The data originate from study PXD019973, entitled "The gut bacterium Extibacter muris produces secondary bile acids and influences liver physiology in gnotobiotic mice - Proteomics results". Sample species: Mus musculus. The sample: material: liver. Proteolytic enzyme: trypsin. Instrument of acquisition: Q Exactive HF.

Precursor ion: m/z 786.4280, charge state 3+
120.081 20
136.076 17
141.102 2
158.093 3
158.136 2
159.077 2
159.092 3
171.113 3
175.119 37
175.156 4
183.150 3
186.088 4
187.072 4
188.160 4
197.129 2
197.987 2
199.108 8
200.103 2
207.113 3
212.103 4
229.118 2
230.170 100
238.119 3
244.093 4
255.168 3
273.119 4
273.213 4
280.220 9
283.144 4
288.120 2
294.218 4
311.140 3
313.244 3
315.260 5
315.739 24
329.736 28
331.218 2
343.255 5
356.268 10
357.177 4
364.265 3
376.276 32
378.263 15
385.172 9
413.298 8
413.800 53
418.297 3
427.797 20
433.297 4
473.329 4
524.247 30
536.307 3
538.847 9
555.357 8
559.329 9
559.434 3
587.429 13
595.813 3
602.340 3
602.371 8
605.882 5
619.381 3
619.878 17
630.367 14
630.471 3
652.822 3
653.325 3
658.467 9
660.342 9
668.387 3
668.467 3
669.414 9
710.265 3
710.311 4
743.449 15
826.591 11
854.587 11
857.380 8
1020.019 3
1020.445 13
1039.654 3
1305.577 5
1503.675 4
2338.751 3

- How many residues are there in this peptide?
  17 residues in total.

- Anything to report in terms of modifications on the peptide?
  Yes. Modification entry: a TMT 6/10/11-plex tag on the N-terminus and a TMT 6/10/11-plex tag on K1.

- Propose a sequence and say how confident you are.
  1) [+229.1629]-K[+229.1629]APVPTGEVYFADSFDR (0.90)

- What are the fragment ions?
  230.170,cleaved tag
175.119,y1
524.247,y4
329.736,b2(2+)
427.797,b4(2+)
120.081,Imm-F
619.878,b8(2+)
136.076,Imm-Y
378.263,b3(2+)
587.429,b1
1020.445,y8
854.587,b4
826.591,a4
385.172,internal PTGE
658.467,b2
669.414,b9(2+)
857.380,y7
555.357,b7(2+)
1305.577,y11
1503.675,y13
294.218,b1(2+)
273.119,y2-17
710.311,y6
158.093,y1-17
559.434,a1
630.471,a2
288.120,internal TGE

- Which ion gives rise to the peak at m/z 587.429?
  At m/z 587.429: b1, corresponding to the first residue (K), charge 1+.